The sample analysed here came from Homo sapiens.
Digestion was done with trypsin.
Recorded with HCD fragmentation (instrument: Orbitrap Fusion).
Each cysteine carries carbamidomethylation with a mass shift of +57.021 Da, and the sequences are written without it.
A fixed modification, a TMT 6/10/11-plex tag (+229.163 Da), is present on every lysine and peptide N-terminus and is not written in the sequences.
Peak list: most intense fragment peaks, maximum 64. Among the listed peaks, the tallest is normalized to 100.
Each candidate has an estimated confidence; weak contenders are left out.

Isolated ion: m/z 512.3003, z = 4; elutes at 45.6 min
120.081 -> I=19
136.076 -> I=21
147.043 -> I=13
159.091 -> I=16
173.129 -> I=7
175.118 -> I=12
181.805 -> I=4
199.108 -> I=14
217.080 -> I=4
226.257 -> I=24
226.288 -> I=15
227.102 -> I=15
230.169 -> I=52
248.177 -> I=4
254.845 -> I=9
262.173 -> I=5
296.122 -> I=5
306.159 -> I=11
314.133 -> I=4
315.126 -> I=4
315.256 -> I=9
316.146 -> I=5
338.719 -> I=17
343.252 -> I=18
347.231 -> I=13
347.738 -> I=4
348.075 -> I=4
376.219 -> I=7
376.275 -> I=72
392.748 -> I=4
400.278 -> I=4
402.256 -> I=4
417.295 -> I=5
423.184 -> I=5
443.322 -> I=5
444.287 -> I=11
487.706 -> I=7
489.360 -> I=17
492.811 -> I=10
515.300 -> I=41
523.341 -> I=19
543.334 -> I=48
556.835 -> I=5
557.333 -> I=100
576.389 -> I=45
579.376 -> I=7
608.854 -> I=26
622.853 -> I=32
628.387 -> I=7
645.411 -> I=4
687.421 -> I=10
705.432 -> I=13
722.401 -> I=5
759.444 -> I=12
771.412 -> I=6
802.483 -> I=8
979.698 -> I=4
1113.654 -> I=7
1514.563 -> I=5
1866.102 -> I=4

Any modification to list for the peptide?
No modification to report.

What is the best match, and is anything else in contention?
LPRPPPPEMPESLK
Confidence: 99%

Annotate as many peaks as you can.
199.108 internal PE-CO
217.080 internal ES
227.102 internal PE
230.169 whole tag
296.122 internal PES-H2O
314.133 internal PES
315.256 a1
338.719 b4-NH3(2+)
343.252 b1
347.231 b4(2+)
376.275 y1
444.287 b6(2+)
489.360 y2
492.811 b7(2+)
557.333 b8(2+)
576.389 y3
579.376 b3-NH3
622.853 b9(2+)
687.421 y4-H2O
705.432 y4
802.483 y5
1113.654 b8